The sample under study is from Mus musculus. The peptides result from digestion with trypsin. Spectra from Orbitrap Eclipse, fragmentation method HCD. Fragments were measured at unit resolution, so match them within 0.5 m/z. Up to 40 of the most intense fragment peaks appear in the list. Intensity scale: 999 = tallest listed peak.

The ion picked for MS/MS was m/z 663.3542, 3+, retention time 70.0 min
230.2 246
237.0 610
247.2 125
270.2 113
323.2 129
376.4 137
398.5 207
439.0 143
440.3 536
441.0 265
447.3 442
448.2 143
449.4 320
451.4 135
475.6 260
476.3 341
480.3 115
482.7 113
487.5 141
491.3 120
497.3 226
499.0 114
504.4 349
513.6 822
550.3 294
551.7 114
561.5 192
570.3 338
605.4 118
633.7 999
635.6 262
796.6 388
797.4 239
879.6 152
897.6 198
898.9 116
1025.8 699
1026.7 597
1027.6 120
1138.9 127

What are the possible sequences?
[TMTpro]-AAWYTAGIVGGLSTVAM[Oxidation]
Match probability: 99%

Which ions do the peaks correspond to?
633.7: b3; 513.6: b7++; 1025.8: b7; 237.0: y2; 447.3: b2; 796.6: b4; 449.4: b5++; 797.4: b4 iso1; 897.6: b5; 879.6: b5-H2O; 448.2: b2 iso1; 376.4: b1; 1138.9: b8; 605.4: a3

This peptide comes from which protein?
Growth hormone-inducible transmembrane protein (Ghitm, Q91VC9), residues 219 to 235.

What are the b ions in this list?
b1, b2, b3, b4, b5, b7 and b8.